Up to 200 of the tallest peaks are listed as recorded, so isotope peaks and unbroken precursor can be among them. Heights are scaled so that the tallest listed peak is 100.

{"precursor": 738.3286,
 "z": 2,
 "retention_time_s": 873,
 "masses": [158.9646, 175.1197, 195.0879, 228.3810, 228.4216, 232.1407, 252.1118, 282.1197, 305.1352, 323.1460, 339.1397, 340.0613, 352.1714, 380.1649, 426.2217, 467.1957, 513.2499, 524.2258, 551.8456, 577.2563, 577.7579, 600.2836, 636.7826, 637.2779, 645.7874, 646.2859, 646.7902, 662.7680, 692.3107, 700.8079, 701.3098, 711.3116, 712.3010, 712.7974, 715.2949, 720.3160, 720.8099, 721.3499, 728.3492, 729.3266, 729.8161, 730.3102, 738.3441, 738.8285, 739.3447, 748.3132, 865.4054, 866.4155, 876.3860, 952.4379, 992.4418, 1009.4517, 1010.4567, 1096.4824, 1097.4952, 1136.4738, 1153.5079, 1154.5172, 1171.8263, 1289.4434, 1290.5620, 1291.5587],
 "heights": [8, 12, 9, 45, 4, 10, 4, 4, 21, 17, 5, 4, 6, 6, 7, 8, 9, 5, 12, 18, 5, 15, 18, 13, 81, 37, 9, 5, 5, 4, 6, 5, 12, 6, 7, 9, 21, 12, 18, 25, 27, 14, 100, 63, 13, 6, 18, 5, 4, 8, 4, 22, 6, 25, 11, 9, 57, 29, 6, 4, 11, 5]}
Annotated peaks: 175.1197 [y1] | 195.0879 [internal-HG] | 232.1407 [y2] | 282.1197 [internal-HGS] | 305.1352 [b3-18] | 323.1460 [b3] | 339.1397 [internal-HGSG] | 352.1714 [y3-17] | 380.1649 [b4] | 426.2217 [y4] | 467.1957 [b5] | 513.2499 [y5] | 524.2258 [b6] | 577.2563 [y12(2+)] | 577.7579 [y12(2+) iso1] | 600.2836 [y6] | 636.7826 [y13-18(2+)] | 645.7874 [y13(2+)] | 646.2859 [y13(2+) iso1] | 646.7902 [y13(2+) iso2] | 700.8079 [y14-18(2+)] | 701.3098 [y14-17(2+)] | 711.3116 [y7-17] | 720.3160 [a8] | 728.3492 [y7] | 729.3266 [prec-18(2+)] | 729.8161 [prec-17(2+)] | 748.3132 [b8] | 865.4054 [y8] | 866.4155 [y8 iso1] | 876.3860 [b9] | 952.4379 [y9] | 992.4418 [y10-17] | 1009.4517 [y10] | 1010.4567 [y10 iso1] | 1096.4824 [y11] | 1097.4952 [y11 iso1] | 1136.4738 [y12-17] | 1153.5079 [y12] | 1154.5172 [y12 iso1] | 1290.5620 [y13] | 1291.5587 [y13 iso1]
Candidate peptides:
  GQHGSGSHQSSGHGR - 99%
PTMs: none
Molecular formula: C56H86N26O22
Error: +1.1 ppm
Backbone bonds with an ion: 12 of 14
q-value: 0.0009
Neutral mass: 1474.643 Da

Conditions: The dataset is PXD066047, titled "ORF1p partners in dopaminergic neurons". The study covers Homo sapiens and Mus musculus. Recorded for this sample: material: differentiated dopaminergic neurons. Proteins were digested with trypsin. Fragmentation: HCD; instrument: Orbitrap Exploris 480.